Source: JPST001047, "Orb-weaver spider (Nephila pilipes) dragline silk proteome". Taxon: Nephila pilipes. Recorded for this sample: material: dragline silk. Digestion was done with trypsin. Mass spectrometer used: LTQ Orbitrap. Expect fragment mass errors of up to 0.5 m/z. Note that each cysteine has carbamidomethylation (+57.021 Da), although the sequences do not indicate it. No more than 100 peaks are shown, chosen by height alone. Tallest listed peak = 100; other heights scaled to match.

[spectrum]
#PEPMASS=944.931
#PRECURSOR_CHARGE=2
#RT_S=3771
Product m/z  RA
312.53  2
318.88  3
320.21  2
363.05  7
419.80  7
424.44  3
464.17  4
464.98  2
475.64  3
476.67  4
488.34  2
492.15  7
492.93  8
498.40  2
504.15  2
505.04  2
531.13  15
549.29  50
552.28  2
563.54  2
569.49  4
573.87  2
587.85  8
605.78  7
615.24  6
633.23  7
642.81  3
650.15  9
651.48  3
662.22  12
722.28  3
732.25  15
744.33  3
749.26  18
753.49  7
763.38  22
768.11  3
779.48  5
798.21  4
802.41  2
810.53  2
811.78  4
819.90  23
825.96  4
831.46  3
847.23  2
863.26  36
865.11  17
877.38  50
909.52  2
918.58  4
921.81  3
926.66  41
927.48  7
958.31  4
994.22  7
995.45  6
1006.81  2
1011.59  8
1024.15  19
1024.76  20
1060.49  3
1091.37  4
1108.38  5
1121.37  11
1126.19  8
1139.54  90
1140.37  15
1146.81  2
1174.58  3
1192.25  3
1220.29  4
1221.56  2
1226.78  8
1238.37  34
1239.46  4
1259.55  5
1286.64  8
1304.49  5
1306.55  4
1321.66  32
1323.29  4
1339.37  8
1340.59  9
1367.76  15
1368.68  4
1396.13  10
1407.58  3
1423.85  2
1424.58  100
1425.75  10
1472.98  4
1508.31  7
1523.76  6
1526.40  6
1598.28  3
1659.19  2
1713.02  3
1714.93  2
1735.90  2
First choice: YSN[Deamidated]VGEVDFNTIGETSR
Probability correct: 98%
Chemical formula: C80H121N21O32; Theoretical neutral mass: 1887.8487 Da; Intensity explained: 61%; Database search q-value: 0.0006; Protein: Major ampullate spidroin 3B variant 1 (MaSp3B1, A0A8X6QY90); Location: 1143-1159; Taxon: Nephila pilipes; Observed mass: 1887.847 Da
Labelled peaks: 363.05 -> y3+, 492.15 -> y4+, 504.15 -> b5-H2O+, 505.04 -> b5-NH3+, 531.13 -> y5-H2O+, 549.29 -> y5+, 633.23 -> b6-H2O+, 662.22 -> y6+, 722.28 -> a7+, 732.25 -> b7-H2O+, 763.38 -> y7+, 819.90 -> y15++, 847.23 -> b8-H2O+, 863.26 -> y16++, 865.11 -> b8+, 877.38 -> y8+, 1024.76 -> y9+, 1108.38 -> b10-H2O+, 1121.37 -> y10-H2O+, 1139.54 -> y10+, 1140.37 -> y10+ 13C, 1221.56 -> y11-NH3+, 1238.37 -> y11+, 1239.46 -> y11+ 13C, 1340.59 -> b12+, 1367.76 -> y12+, 1368.68 -> y12+ 13C, 1407.58 -> y13-NH3+, 1424.58 -> y13+, 1425.75 -> y13+ 13C, 1523.76 -> y14+